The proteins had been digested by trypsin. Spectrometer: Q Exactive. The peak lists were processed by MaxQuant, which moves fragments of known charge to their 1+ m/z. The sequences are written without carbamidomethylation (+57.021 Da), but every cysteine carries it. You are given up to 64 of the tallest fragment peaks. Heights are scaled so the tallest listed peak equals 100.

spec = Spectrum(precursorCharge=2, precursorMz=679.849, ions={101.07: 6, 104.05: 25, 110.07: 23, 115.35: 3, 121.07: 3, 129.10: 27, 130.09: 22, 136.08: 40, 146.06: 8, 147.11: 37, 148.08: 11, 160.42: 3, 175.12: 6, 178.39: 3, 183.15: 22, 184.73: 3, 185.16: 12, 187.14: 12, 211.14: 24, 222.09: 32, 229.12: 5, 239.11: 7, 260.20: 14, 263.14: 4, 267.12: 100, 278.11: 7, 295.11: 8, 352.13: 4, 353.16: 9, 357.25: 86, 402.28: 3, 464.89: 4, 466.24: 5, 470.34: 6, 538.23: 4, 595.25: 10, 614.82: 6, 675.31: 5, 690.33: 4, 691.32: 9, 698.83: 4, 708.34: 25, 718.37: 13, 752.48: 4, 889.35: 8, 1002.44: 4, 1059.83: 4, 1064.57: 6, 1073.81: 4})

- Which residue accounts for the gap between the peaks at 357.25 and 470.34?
  Between the peaks lies a gap of 113.09, matching leucine or isoleucine (L/I), for which the residue mass is 113.08.

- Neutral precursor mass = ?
  Evaluating 2 × (m/z − 1.00728) gives 1357.683 Da.

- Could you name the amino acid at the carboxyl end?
  Lysine [K].

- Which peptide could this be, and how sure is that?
  MYGGQNTHIPLK - 0.99

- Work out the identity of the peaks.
  m/z 101.07: imm. Q
m/z 104.05: imm. M
m/z 110.07: imm. H
m/z 129.10: y(1)-H2O
m/z 130.09: y(1)-NH3
m/z 136.08: imm. Y
m/z 147.11: y(1)
m/z 183.15: int IP-CO
m/z 211.14: int IP
m/z 239.11: int TH
m/z 260.20: y(2)
m/z 267.12: a(2)
m/z 278.11: int YGG
m/z 295.11: b(2)
m/z 352.13: b(3)
m/z 353.16: int NTH
m/z 357.25: y(3)
m/z 466.24: int NTHI
m/z 470.34: y(4)
m/z 889.35: b(8)
m/z 1002.44: b(9)
m/z 1064.57: y(10)

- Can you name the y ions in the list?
  y1, y2, y3, y4 and y10.

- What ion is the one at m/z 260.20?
  For m/z 260.20, the assignment is y(2): the last 2 residues (LK), charge 1+.